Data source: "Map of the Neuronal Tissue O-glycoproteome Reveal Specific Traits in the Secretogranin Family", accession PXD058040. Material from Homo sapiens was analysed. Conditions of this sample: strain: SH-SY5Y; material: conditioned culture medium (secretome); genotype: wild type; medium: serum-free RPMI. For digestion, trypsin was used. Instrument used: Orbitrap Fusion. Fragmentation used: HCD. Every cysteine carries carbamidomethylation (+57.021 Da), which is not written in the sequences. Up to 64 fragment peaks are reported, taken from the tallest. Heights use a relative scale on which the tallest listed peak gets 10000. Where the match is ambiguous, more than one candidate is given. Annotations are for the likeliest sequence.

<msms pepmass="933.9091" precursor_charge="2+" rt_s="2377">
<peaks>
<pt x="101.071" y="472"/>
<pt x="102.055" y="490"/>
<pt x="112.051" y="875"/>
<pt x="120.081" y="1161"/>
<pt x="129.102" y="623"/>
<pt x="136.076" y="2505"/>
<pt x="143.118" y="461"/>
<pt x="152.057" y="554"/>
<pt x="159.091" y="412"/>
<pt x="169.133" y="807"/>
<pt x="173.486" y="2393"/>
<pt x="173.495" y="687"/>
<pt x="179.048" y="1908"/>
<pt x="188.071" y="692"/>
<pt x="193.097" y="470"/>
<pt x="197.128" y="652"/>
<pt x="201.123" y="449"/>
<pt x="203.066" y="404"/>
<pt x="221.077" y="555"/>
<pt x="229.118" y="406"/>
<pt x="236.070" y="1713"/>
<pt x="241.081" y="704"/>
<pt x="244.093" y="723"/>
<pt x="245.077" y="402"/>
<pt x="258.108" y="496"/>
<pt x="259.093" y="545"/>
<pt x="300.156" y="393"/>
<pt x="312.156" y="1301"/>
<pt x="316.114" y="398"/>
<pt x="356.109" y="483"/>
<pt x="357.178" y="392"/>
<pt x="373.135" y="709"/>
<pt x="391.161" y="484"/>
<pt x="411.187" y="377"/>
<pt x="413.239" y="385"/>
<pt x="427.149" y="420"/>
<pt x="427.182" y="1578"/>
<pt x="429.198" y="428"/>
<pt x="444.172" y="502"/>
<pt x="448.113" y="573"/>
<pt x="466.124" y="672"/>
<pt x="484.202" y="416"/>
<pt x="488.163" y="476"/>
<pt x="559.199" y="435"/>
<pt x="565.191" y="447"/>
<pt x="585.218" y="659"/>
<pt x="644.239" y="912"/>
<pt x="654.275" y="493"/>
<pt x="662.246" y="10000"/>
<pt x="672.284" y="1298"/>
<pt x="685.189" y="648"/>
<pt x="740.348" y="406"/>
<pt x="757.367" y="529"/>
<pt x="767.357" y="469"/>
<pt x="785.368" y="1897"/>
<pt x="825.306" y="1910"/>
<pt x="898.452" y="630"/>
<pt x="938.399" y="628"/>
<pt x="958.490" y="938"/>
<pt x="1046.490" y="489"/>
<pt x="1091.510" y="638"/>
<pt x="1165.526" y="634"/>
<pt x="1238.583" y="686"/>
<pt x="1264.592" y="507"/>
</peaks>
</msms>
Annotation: 101.071 -> immonium Q | 102.055 -> immonium E | 136.076 -> immonium Y | 169.133 -> int(PV-CO) | 179.048 -> y1 | 197.128 -> int(PV) | 201.123 -> a2 | 229.118 -> b2 | 236.070 -> y2 | 244.093 -> int(DQ) | 245.077 -> int(ED) | 258.108 -> int(QE) | 300.156 -> int(DAL) | 312.156 -> int(PVD) | 316.114 -> int(EDA) | 357.178 -> b3 | 373.135 -> int(DQE) | 413.239 -> int(DALL) | 427.182 -> int(PVDD) | 429.198 -> int(EDAL) | 444.172 -> int(QEDA) | 448.113 -> y4-H2O | 466.124 -> y4 | 484.202 -> int(PVDDG) | 488.163 -> int(DQED) | 565.191 -> y5 | 644.239 -> y6-H2O | 654.275 -> b6-H2O | 662.246 -> y6 | 672.284 -> b6 | 767.357 -> b7-H2O | 785.368 -> b7 | 825.306 -> y7 | 898.452 -> b8
Candidate: LDQEDALLGSYPVDDGC (confidence 99%)
Elemental formula: C78H119N19O32S; Theoretical neutral mass: 1865.7989 Da; Precursor error: +2.5 ppm; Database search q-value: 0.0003; Species: Homo sapiens; Measured neutral mass: 1865.804 Da